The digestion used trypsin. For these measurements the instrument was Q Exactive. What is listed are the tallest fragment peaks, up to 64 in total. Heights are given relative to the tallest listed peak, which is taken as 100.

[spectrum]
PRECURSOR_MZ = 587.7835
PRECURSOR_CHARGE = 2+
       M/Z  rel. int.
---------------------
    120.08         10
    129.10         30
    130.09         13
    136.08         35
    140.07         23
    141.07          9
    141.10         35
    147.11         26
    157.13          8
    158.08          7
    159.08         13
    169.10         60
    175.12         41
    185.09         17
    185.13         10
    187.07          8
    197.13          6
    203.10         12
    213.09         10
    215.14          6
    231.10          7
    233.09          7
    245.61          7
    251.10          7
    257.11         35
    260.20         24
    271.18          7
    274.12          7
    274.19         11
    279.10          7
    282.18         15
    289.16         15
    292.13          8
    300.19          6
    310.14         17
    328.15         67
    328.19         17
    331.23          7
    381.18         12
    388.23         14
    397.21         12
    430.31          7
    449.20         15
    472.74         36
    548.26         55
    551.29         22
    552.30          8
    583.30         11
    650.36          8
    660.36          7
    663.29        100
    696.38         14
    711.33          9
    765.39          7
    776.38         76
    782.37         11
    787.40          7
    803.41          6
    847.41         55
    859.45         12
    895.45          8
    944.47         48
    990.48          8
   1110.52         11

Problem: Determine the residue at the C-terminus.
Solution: Arginine, R.

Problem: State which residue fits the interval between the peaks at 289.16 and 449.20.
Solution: The gap is 160.04, which matches cysteine (C) with carbamidomethylation, residue mass 160.03.

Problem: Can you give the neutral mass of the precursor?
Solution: Multiplying (m/z − 1.00728) by 2 gives a neutral mass of 1173.552 Da.

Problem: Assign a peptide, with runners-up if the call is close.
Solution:
* ETPAIDVC[Carbamidomethyl]NR (near certain)

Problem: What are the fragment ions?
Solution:
mz,ion
175.12,y1
289.16,y2
449.20,y3
548.26,y4
663.29,y5
776.38,y6
847.41,y7
944.47,y8
472.74,y8^2+
231.10,b2
328.15,b3
213.09,b2-H2O
310.14,b3-H2O
381.18,b4-H2O
203.10,a2
141.10,internal-PA-CO
157.13,internal-AI-CO
169.10,internal-PA
185.13,internal-AI
282.18,internal-PAI
328.19,internal-IDV
397.21,internal-PAID

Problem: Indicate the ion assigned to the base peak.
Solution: m/z 663.29 is due to y5, that is, the last 5 residues (DVCNR), charge 1+.